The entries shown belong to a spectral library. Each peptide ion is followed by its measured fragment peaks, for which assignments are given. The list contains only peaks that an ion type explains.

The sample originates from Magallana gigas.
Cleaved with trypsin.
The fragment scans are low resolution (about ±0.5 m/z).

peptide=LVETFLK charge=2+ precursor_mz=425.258
185.1 20 a2
213.1 21 b2
342.3 3 b3
407.2 3 y3
416.1 20 parent-18^2
508.2 6 y4
509.2 2 y4 isotope
637.3 100 y5
638.3 19 y5 isotope
703.4 3 b6
736.4 5 y6
737.5 2 y6 isotope
Certainty: 0.98

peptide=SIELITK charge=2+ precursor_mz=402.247
173.1 34 a2
201.1 22 b2
248.2 3 y2
330.2 3 b3
361.3 4 y3
474.4 7 y4
603.4 100 y5
604.4 23 y5 isotope
Certainty: 0.99

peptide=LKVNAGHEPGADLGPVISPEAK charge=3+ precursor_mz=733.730
420.9 15 y8^2
444.3 7 y4
449.4 7 y9^2
531.3 19 y5
537.8 7 b11^2
586.4 8 b12-18^2
595.4 48 b12^2
644.4 22 y6
652.0 78 b13^2
676.0 42 y14^2
680.5 100 b14^2
778.6 20 b16^2
835.2 27 b17^2
840.5 59 y8
841.5 24 y8 isotope
849.5 20 b8
850.5 13 b8 isotope
897.5 51 y9
898.5 23 y9 isotope
930.4 10 y19^2
979.6 37 y20^2
991.7 18 b20^2
1010.6 14 y10
1359.7 14 b14
Certainty: 0.99